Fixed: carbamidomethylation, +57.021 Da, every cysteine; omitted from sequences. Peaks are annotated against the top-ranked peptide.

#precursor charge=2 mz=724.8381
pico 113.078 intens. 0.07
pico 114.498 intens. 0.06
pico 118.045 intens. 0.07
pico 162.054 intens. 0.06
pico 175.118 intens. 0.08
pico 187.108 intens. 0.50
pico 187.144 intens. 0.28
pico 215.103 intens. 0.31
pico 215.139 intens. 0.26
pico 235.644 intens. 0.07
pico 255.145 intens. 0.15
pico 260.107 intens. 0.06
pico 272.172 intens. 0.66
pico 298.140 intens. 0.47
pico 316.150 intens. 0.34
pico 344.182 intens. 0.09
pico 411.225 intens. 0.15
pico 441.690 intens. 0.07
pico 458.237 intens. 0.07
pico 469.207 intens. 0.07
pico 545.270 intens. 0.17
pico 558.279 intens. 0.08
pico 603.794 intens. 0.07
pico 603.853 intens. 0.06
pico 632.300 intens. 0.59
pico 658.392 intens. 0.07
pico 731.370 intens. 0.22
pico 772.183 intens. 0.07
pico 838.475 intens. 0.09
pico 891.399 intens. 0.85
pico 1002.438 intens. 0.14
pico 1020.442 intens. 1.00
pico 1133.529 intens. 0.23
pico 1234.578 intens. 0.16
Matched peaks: 175.118 (y1), 272.172 (y2), 458.237 (y4), 545.270 (y5), 632.300 (y6), 731.370 (y7), 891.399 (y8), 1020.442 (y9), 1133.529 (y10), 1234.578 (y11), 215.103 (b2), 316.150 (b3), 558.279 (b5), 255.145 (y2-NH3), 1002.438 (y9-H2O), 298.140 (b3-H2O), 411.225 (b4-H2O), 187.108 (a2), 187.144 (internal TL-CO), 215.139 (internal TL), 260.107 (internal CV), 344.182 (internal TLE)
Match: DVTLECVSSGEPR 99%
Modifications: only the fixed ones
Calculated monoisotopic mass: 1447.6613 Da
Error: +0.2 ppm
Bonds covered: 10 of 12

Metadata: The sample was digested using trypsin. What were the spectra measured on? Q Exactive.